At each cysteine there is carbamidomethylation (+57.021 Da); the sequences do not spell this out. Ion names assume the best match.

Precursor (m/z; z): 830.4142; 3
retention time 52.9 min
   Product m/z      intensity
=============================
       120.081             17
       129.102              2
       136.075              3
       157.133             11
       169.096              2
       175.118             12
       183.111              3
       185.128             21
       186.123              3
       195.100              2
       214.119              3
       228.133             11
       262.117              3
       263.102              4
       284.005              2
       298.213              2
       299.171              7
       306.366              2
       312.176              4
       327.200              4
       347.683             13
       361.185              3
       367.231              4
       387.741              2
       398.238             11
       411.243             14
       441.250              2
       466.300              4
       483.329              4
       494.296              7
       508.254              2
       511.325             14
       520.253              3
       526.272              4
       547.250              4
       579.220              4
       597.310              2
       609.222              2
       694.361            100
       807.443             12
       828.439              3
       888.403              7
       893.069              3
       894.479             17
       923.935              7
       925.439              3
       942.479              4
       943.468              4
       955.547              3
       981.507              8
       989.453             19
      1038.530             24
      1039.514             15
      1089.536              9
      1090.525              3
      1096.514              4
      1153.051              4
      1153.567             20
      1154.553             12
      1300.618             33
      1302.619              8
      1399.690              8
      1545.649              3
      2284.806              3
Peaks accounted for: 175.118 [y1 +R], 312.176 [y2 +H], 411.243 [y3 +V], 526.272 [y4 +D], 597.310 [y5 +A], 694.361 [y6 +P], 347.683 [y6(2+)], 807.443 [y7 +L], 894.479 [y8 +S], 981.507 [y9 +S], 1038.530 [y10 +G], 1153.567 [y11 +D], 1300.618 [y12 +F], 1399.690 [y13 +V], 923.935 [y17(2+)], 989.453 [y18(2+) +M], 185.128 [b2 +LA], 298.213 [b3 +L], 511.325 [b5 +NV], 828.439 [b8 +MAD], 942.479 [b9 +N], 1089.536 [b10 +F], 508.254 [y4-H2O], 494.296 [b5-NH3], 925.439 [b9-NH3], 157.133 [a2], 483.329 [a5], 169.096 [PA internal], 186.123 [NV-CO internal], 214.119 [NV internal], 228.133 [LN internal], 262.117 [NF internal], 263.102 [FD internal], 299.171 [ALN internal], 327.200 [LNV internal], 361.185 [NFV internal], 398.238 [ALNV internal], 520.253 [PADVH internal], 120.081 [imm. F]
Suggested sequence: LALNVMADNFVFDGSSLPADVHR picked at isotope +1 - 0.90
PTMs: none | Chemical formula: C110H170N30O34S | Theoretical neutral mass: 2487.2216 Da | Matched intensity: 81% | Backbone bonds with an ion: 19 of 22 | Species: Homo sapiens | Residues the ladder does not order: L1-A2, N4-V5, A7-D8

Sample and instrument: Sample species: Homo sapiens. Peptides were produced with trypsin as the protease. Precursors were fragmented using HCD.